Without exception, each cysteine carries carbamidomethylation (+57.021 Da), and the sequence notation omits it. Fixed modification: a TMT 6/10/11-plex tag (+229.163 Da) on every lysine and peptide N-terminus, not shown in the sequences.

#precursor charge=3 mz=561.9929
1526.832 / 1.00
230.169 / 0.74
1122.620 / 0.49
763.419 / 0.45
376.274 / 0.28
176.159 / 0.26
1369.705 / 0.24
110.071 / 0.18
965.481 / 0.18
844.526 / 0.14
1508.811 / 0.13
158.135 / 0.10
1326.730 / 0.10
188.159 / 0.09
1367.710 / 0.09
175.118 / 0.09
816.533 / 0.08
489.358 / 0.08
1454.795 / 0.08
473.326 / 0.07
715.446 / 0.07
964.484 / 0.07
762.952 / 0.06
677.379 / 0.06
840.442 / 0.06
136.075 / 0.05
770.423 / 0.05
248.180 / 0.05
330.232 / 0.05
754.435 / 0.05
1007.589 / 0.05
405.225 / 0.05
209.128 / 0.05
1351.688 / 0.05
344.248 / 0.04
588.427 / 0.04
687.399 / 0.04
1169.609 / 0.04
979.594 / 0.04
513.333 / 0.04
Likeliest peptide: QKEYDWK
Est. probability: 0.98
Chemical formula: C70[13C]12H125N14[15N]3O20
Precursor mass error: -1.9 ppm
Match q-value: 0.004
Taxon: Nematostella vectensis
Neutral mass: 1682.957 Da
Residues whose order the peaks leave open: K2-E3
Peak annotations: [(136.075, "imm Y"), (230.169, "intact tag"), (330.232, "a1"), (376.274, "y1"), (677.379, "y3"), (816.533, "a3"), (840.442, "y4"), (844.526, "b3"), (979.594, "a4"), (1007.589, "b4"), (1122.620, "b5"), (1326.730, "y6")]

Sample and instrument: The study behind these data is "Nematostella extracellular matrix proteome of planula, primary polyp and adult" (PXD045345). Source species: Nematostella vectensis. Protease for the digest: trypsin. What were the spectra measured on? Q Exactive.